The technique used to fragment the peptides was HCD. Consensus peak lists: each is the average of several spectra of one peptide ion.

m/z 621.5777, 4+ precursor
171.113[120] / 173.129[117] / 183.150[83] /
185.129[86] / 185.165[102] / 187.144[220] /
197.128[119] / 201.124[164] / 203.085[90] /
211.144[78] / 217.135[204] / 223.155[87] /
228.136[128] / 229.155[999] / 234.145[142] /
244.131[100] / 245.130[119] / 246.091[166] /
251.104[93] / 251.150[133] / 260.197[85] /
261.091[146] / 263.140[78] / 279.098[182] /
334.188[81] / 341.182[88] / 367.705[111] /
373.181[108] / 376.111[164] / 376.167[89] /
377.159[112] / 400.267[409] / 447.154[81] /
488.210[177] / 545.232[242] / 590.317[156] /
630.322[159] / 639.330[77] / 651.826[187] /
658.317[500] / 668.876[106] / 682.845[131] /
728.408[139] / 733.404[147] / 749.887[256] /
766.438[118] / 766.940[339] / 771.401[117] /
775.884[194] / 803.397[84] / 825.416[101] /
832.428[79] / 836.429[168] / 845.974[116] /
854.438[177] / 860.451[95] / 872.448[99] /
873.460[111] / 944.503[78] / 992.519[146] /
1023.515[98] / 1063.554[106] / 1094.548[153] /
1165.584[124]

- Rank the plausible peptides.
  RTDN(+0.98)GLLTIPVHAAYGNVSNEIK
Match probability: 99%
Close rivals: -

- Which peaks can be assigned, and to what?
  - y2, 260.20
- y5, 590.32
- y8, 860.45
- y9, 1023.52
- y10, 1094.55
- y11, 1165.58
- y12(2+), 651.83
- y14(2+), 749.89
- b3, 373.18
- b4, 488.21
- b5, 545.23
- b6, 658.32
- b7, 771.40
- b8, 872.45
- b8-H2O, 854.44
- b16-NH3(2+), 832.43
- a6, 630.32
- internal-PVH, 334.19
- internal-PVHAAY, 639.33

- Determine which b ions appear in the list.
  b3, b4, b5, b6, b7 and b8.

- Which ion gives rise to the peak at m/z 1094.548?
  The annotation at m/z 1094.548 is y10, which stands for the last 10 residues (AYGNVSNEIK), charge 1+.

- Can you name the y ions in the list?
  y2, y5, y8, y9, y10, y11, y12 and y14.